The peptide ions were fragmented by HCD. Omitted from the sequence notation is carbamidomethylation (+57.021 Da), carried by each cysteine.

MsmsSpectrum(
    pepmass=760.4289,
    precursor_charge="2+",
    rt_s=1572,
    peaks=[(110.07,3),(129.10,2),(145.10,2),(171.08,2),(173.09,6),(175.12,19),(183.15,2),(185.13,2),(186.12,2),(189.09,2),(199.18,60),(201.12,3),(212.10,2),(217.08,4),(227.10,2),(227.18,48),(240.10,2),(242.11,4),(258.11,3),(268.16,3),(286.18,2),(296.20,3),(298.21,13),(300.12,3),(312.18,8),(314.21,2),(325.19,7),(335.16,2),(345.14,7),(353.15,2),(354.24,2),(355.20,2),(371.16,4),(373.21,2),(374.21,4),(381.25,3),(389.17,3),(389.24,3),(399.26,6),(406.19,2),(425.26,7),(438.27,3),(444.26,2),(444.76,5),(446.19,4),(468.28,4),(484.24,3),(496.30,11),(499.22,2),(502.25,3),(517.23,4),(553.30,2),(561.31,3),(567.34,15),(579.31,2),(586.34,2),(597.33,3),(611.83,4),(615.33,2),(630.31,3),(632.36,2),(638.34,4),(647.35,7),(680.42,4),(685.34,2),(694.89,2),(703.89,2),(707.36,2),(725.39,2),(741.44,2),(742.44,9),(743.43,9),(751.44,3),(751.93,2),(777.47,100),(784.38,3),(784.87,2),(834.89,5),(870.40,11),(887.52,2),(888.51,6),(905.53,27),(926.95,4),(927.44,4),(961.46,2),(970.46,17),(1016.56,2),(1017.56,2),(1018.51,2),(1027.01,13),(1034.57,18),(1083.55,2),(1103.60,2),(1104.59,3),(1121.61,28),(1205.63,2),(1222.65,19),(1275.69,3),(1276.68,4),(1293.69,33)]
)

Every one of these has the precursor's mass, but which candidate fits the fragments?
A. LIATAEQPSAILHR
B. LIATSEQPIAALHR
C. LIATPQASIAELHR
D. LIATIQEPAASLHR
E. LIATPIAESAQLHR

Candidate B, LIATSEQPIAALHR. Ion matches (b and y): 13 for A, 21 for B, 13 for C, 14 for D and 14 for E.

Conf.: probable, 90%
Annotation: 175.12 y1 | 312.18 y2 | 425.26 y3 | 496.30 y4 | 567.34 y5 | 680.42 y6 | 777.47 y7 | 389.24 y7++ | 905.53 y8 | 1034.57 y9 | 1121.61 y10 | 561.31 y10++ | 1222.65 y11 | 611.83 y11++ | 1293.69 y12 | 647.35 y12++ | 703.89 y13++ | 227.18 b2 | 298.21 b3 | 399.26 b4 | 615.33 b6 | 888.51 y8-NH3 | 444.76 y8-NH3++ | 1016.56 y9-H2O | 1103.60 y10-H2O | 1205.63 y11-NH3 | 1275.69 y12-H2O | 638.34 y12-H2O++ | 694.89 y13-H2O++ | 381.25 b4-H2O | 468.28 b5-H2O | 597.33 b6-H2O | 725.39 b7-H2O | 199.18 a2 | 751.93 parent-NH3++ | 145.10 int(AT-CO) | 171.08 int(TS-H2O) | 173.09 int(AT) | 185.13 int(IA) | 189.09 int(TS) | 217.08 int(SE) | 240.10 int(EQ-H2O) | 258.11 int(EQ) | 268.16 int(IAT-H2O) | 286.18 int(IAT) | 345.14 int(SEQ) | 373.21 int(IATS) | 389.17 int(ATSE) | 446.19 int(TSEQ) | 110.07 imm H | 1276.68 y12-H2O isotope